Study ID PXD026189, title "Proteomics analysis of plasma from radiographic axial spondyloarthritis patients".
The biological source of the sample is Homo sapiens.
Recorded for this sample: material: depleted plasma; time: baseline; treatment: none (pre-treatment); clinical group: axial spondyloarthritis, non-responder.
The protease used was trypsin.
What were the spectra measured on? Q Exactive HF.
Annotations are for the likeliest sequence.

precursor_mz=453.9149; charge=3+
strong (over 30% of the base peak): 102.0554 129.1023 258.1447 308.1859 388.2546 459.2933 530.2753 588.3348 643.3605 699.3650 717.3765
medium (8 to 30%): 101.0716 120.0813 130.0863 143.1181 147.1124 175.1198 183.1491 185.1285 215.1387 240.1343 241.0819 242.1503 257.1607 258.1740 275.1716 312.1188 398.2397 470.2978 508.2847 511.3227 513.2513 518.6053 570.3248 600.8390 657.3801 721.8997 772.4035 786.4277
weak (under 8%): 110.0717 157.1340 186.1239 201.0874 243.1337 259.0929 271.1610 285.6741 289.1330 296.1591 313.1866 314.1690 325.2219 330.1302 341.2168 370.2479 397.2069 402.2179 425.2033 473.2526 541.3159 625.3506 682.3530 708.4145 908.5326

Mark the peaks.
m/z 129.1023: y1-H2O+
m/z 530.2753: b5+
m/z 588.3348: y5+
m/z 717.3765: y6+
m/z 102.0554: imm. E
m/z 643.3605: b6+
m/z 258.1447: y2-NH3+
m/z 459.2933: y4+
m/z 699.3650: y6-H2O+
m/z 388.2546: y3+
m/z 257.1607: y2-H2O+
m/z 275.1716: y2+
m/z 215.1387: int. LE-CO
m/z 147.1124: y1+
m/z 242.1503: int. LQ
m/z 130.0863: y1-NH3+
m/z 513.2513: b5-NH3+
m/z 101.0716: imm. Q
m/z 185.1285: int. LA
m/z 570.3248: y5-H2O+
m/z 772.4035: b7+
m/z 241.0819: int. EE-H2O
m/z 312.1188: int. EEA-H2O
m/z 259.0929: int. EE
m/z 313.1866: int. ALQ
m/z 330.1302: int. EEA
m/z 289.1330: b2+
m/z 314.1690: int. EAL
m/z 157.1340: int. LA-CO
m/z 473.2526: b4+
m/z 625.3506: b6-H2O+
m/z 402.2179: b3+
m/z 296.1591: int. EAL-H2O
m/z 201.0874: int. EA
m/z 370.2479: y3-H2O+
m/z 243.1337: int. LE

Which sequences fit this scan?
  C[Carbamidomethyl]KLAGLEEALQK: 99%

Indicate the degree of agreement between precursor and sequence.
From the calculated m/z, 453.9149, an error of +0.1 ppm follows.